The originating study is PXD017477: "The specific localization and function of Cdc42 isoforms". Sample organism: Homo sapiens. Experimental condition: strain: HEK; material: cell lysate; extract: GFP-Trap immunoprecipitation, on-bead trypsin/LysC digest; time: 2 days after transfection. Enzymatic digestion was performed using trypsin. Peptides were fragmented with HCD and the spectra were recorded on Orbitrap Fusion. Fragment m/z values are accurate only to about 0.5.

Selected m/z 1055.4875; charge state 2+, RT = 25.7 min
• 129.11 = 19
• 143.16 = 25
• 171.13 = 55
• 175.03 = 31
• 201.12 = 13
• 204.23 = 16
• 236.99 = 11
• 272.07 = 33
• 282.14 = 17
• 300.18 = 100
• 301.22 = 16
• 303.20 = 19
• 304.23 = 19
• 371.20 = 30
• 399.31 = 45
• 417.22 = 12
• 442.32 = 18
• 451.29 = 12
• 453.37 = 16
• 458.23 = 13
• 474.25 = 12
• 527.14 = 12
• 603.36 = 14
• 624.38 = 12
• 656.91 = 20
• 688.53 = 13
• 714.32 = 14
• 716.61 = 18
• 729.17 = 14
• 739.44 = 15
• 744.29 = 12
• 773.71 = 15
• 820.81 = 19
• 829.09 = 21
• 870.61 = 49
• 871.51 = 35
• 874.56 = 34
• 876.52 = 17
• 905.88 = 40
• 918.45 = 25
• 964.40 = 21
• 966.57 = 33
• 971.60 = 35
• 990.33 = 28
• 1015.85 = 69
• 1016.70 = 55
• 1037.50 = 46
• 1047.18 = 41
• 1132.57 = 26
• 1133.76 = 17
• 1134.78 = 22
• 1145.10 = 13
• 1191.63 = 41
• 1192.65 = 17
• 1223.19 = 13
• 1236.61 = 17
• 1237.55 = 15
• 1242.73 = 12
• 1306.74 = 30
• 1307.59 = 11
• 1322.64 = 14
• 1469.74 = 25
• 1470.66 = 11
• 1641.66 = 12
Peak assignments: {"300.18": "b3", "171.13": "b2", "399.31": "b4", "1191.63": "y11", "905.88": "y17++", "1306.74": "y12", "918.45": "y8", "1469.74": "y13", "143.16": "a2", "129.11": "y1-H2O", "716.61": "y6", "442.32": "a5", "282.14": "b3-H2O", "204.23": "y2", "474.25": "y4", "624.38": "b7-NH3", "1307.59": "y12 iso1", "1470.66": "y13 iso1"}
Best hit: AVEVAGNYDGESSDELRNGK
Posterior probability: 99%
PTMs: none
Formula: C86H136N26O36
Error: -0.3 ppm
Cleavages seen: 10 of 19
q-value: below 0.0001
Source protein: Serine-protein kinase ATM (ATM, Q13315)